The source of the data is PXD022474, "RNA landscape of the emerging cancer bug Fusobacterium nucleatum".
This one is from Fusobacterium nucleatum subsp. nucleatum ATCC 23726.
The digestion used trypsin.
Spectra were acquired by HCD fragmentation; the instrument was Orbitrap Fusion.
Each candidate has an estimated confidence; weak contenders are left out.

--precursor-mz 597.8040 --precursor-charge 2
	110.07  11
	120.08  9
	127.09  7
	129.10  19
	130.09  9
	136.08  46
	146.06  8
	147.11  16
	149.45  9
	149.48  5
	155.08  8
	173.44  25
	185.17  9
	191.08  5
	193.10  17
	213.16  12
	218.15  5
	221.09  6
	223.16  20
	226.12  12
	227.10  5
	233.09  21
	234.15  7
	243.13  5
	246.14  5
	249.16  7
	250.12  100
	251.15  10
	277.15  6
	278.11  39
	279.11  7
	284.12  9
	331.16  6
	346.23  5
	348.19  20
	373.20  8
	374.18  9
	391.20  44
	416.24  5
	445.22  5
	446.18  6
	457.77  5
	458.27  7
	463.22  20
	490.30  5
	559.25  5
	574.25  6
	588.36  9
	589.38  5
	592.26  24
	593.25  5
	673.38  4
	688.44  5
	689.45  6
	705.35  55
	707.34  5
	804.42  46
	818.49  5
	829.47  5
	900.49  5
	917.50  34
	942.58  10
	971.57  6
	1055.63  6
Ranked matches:
- NYLVLEDNSK | confident
Theoretical neutral mass: 1193.5928 Da | Precursor mass error: +0.5 ppm | Bond coverage: 8 of 9 | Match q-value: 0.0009 | Source protein: N-acetyltransferase domain-containing protein (HMPREF0397_0176, D5RAE1) | Species: Fusobacterium nucleatum | Order taken from the database: N1-Y2
Fragment ions:
* 147.11 = y1
* 234.15 = y2
* 348.19 = y3
* 463.22 = y4
* 592.26 = y5
* 705.35 = y6
* 804.42 = y7
* 917.50 = y8
* 278.11 = b2
* 391.20 = b3
* 129.10 = y1-H2O
* 130.09 = y1-NH3
* 331.16 = y3-NH3
* 574.25 = y5-H2O
* 250.12 = a2
* 185.17 = internal LV-CO
* 213.16 = internal LV
* 243.13 = internal LE
* 136.08 = imm. Y